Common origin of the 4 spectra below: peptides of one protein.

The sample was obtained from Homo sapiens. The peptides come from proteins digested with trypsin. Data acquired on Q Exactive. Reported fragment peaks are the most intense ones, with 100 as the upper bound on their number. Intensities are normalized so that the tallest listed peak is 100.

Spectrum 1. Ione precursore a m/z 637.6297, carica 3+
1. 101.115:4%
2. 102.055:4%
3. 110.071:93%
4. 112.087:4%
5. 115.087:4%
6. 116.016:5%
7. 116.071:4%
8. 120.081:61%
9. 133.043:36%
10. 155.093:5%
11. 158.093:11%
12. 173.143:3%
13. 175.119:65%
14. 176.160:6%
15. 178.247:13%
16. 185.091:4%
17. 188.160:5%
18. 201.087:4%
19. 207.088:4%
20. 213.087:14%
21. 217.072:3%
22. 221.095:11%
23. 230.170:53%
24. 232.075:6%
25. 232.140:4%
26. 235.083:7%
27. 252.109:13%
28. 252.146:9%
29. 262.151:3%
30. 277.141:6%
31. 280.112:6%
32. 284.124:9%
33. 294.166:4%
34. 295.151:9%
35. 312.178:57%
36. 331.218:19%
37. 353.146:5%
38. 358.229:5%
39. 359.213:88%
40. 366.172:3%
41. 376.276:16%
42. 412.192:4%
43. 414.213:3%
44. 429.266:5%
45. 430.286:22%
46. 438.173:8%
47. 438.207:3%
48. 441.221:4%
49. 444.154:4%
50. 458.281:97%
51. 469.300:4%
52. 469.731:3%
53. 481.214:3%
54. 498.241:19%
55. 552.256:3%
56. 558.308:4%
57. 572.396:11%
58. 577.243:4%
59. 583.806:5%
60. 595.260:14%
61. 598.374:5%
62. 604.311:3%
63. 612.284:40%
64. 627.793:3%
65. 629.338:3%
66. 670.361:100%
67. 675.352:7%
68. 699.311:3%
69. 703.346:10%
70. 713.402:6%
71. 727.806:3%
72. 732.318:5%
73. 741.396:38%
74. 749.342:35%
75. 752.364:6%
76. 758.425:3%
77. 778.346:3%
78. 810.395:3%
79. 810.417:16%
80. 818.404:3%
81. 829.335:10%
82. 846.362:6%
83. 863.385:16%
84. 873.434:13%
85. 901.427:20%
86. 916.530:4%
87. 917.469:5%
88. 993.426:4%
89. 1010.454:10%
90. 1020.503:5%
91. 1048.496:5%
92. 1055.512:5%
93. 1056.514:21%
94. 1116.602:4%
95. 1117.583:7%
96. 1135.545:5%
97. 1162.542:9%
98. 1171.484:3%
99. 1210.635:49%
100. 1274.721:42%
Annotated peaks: 175.119: y1; 312.178: y2; 441.221: y3; 498.241: y4; 612.284: y5; 749.342: y6; 863.385: y7; 1010.454: y8; 359.213: b1; 458.281: b2; 670.361: b4; 741.396: b5; 901.427: b6; 1048.496: b7; 1162.542: b8; 158.093: y1-NH3; 294.166: y2-H2O; 295.151: y2-NH3; 481.214: y4-NH3; 595.260: y5-NH3; 732.318: y6-NH3; 366.172: y6-H2O(2+); 846.362: y7-NH3; 993.426: y8-NH3; 331.218: a1; 430.286: a2; 713.402: a5; 873.434: a6; 1020.503: a7; 185.091: int. PD-CO; 213.087: int. PD; 232.075: int. AC(cam); 252.109: int. NH; 284.124: int. PDA; 438.173: int. HNGE; 444.154: int. PDAC(cam); 102.055: imm(E); 110.071: imm(H); 112.087: imm(R-NH3); 120.081: imm(F); 133.043: imm(C(cam)); 230.170: intact tag
Top hit: (tmt)-EVPDAC(cam)FNHNGEHR
Match confidence: confident

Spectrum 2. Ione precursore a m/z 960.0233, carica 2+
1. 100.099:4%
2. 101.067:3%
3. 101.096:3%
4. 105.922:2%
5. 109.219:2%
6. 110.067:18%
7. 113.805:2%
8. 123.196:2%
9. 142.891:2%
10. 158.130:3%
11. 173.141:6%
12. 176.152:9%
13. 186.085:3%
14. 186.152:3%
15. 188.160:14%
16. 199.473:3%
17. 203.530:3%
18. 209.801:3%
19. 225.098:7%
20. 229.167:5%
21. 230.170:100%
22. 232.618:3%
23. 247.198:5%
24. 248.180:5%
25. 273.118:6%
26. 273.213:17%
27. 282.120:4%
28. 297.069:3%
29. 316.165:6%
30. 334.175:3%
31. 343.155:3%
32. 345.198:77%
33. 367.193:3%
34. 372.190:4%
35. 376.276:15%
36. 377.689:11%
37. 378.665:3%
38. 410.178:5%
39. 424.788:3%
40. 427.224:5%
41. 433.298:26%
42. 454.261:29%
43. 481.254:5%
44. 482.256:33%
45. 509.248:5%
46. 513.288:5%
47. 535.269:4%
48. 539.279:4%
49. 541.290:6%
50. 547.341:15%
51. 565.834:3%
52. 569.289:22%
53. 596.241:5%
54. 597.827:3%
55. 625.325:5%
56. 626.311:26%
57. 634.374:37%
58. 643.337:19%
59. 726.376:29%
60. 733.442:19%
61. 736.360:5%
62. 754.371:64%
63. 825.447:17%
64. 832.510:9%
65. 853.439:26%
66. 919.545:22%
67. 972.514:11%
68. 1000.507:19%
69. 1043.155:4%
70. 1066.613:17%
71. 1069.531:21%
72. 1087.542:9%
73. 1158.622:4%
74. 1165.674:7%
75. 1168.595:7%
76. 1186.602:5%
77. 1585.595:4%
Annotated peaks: 376.276: y1; 433.298: y2; 547.341: y3; 634.374: y4; 733.442: y5; 832.510: y6; 919.545: y7; 1066.613: y8; 1165.674: y9; 345.198: b1; 482.256: b2; 569.289: b3; 626.311: b4; 754.371: b5; 853.439: b6; 1000.507: b7; 1087.542: b8; 1186.602: b9; 643.337: b10(2+); 736.360: b5-H2O; 1069.531: b8-H2O; 535.269: b8-H2O(2+); 1168.595: b9-H2O; 454.261: a2; 541.290: a3; 726.376: a5; 825.447: a6; 972.514: a7; 225.098: int. HS; 273.118: int. SGQ; 282.120: int. HSG; 316.165: int. VFS-H2O; 334.175: int. VFS; 372.190: int. SGQV; 410.178: int. HSGQ; 230.170: intact tag
Top hit: (tmt)-DHSGQVFSVVSNGK(tmt)
Match confidence: confident

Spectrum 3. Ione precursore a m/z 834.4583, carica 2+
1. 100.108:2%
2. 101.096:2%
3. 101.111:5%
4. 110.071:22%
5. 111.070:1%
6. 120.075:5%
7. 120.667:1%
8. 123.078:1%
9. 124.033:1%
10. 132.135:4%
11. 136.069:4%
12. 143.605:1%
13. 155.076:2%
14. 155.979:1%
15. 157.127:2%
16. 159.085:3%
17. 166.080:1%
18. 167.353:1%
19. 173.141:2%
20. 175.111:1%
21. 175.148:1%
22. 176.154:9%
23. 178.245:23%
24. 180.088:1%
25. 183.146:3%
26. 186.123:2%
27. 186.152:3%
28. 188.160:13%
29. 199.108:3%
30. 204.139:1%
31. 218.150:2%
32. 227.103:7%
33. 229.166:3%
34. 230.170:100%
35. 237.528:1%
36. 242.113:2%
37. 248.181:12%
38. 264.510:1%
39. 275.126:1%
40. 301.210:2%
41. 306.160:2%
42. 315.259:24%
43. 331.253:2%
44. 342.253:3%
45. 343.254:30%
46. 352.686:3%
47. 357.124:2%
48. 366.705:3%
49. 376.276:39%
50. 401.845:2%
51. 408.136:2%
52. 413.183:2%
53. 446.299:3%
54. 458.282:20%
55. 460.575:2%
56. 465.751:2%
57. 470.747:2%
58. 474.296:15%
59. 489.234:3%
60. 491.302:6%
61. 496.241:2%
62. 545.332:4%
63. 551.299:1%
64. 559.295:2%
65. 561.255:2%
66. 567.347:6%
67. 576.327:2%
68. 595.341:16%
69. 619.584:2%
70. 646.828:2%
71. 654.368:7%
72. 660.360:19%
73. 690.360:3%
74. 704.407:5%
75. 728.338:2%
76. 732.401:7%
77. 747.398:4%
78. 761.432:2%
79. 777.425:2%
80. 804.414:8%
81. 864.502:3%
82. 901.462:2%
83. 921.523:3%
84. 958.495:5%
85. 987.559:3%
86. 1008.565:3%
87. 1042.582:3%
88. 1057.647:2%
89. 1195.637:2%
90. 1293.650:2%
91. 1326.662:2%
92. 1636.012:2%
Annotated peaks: 376.276: y1; 491.302: y2; 654.368: y3; 864.502: y5; 921.523: y6; 1008.565: y7; 343.254: b1; 474.296: b2; 545.332: b3; 660.360: b4; 747.398: b5; 804.414: b6; 901.462: b7; 315.259: a1; 446.299: a2; 242.113: int. SGP; 489.234: int. PIYD; 230.170: intact tag
Top hit: (tmt)-IMADSGPIYDK(tmt)
Match confidence: confident

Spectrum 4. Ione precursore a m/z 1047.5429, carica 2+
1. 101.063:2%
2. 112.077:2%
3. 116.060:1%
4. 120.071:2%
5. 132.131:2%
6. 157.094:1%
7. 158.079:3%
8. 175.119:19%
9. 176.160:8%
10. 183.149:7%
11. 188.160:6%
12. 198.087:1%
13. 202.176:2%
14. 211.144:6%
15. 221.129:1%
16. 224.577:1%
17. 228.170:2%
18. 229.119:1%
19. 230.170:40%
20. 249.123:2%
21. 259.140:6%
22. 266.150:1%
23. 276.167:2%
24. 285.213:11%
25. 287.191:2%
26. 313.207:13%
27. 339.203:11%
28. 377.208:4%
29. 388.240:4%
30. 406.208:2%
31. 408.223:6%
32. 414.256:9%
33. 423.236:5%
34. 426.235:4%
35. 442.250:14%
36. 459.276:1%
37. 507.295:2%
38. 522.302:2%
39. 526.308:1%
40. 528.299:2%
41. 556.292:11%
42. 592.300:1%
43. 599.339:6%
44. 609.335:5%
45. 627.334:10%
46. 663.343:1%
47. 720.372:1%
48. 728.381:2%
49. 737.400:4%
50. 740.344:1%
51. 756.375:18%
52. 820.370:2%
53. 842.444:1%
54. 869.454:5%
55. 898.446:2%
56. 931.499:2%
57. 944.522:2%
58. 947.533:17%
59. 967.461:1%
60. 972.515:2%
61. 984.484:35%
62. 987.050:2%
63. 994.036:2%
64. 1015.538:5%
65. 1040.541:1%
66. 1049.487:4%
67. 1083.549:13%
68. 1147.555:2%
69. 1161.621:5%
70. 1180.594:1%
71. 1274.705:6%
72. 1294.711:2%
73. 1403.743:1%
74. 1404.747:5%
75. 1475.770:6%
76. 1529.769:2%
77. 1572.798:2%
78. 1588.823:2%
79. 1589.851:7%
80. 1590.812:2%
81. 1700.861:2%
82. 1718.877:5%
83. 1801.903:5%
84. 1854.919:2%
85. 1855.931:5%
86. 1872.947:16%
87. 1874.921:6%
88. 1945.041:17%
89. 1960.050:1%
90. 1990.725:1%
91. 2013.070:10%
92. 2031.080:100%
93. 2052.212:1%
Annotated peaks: 175.119: y1; 276.167: y2; 423.236: y3; 522.302: y4; 609.335: y5; 737.400: y6; 947.533: y8; 1161.621: y10; 1274.705: y11; 1403.743: y12; 1588.823: y14; 377.208: b1; 820.370: b5; 1147.555: b8; 1572.798: b12; 259.140: y2-NH3; 406.208: y3-NH3; 720.372: y6-NH3; 1700.861: y15-NH3; 442.250: b2-CH4SO; 556.292: b3-CH4SO; 627.334: b4-CH4SO; 756.375: b5-CH4SO; 869.454: b6-CH4SO; 984.484: b7-CH4SO; 1083.549: b8-CH4SO; 1801.903: b14-NH3; 592.300: a3; 1015.538: prec-CH4SO(2+); 230.170: intact tag
Top hit: (tmt)-M(ox)ENAELDVPIQSVFTR
Match confidence: confident

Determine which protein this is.
Thrombospondin-1 (THBS1, P07996).

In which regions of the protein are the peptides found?
DHSGQVFSVVSNGK (111-124), MENAELDVPIQSVFTR (174-189), EVPDACFNHNGEHR (594-607), IMADSGPIYDK (1131-1141).

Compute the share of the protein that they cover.
Of the 1170 residues in the protein, the peptides cover 55, or 5%.